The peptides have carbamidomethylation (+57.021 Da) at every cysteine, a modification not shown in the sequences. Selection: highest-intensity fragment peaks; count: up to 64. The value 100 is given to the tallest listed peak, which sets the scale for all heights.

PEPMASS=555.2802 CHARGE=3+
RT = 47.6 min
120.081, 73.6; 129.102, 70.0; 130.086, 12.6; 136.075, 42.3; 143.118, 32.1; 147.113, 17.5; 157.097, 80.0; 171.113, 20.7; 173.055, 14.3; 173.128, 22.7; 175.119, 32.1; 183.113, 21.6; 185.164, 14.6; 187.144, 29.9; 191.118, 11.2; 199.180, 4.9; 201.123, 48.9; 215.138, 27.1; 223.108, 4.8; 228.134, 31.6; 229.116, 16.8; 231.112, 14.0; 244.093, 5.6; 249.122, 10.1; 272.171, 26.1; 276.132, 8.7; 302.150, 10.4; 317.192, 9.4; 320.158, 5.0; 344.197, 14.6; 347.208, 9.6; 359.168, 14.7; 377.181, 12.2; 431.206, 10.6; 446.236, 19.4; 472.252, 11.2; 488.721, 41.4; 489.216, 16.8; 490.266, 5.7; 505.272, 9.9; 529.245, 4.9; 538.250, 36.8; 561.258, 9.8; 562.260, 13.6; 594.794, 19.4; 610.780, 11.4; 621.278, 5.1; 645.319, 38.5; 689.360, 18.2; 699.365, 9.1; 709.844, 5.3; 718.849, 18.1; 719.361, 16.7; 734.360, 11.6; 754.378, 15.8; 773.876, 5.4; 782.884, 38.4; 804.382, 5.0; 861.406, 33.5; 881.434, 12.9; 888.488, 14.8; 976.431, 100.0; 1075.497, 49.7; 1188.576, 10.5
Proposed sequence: VGAFTLVN[Deamidated]GDKDEAAR [99%]
PTMs: deamidation on N8
Monoisotopic mass: 1662.8213 Da
Share of listed intensity explained: 65%
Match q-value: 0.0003
Observed mass: 1662.819 Da
Ions assigned:
ion	m/z
y1	175.119
y3	317.192
y4	446.236
y5	561.258
y6	689.360
y7	804.382
y8	861.406
y8(2+)	431.206
y9	976.431
y9(2+)	488.721
y10	1075.497
y10(2+)	538.250
y11	1188.576
y11(2+)	594.794
y12(2+)	645.319
y13(2+)	718.849
y14(2+)	754.378
y15(2+)	782.884
b2	157.097
b3	228.134
b14(2+)	709.844
y10-18(2+)	529.245
y15-18(2+)	773.876
a2	129.102
N[Deamidated]G internal	173.055
TL-28 internal	187.144
TL internal	215.138
FT-18 internal	231.112
FT internal	249.122
GAF internal	276.132
AFT-18 internal	302.150
AFT internal	320.158
GAFT internal	377.181
F immonium	120.081

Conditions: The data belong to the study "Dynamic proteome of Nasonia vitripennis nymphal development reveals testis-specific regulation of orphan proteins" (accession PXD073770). Material from Nasonia vitripennis was analysed. Digestion of the proteins employed trypsin. Spectra from Q Exactive HF.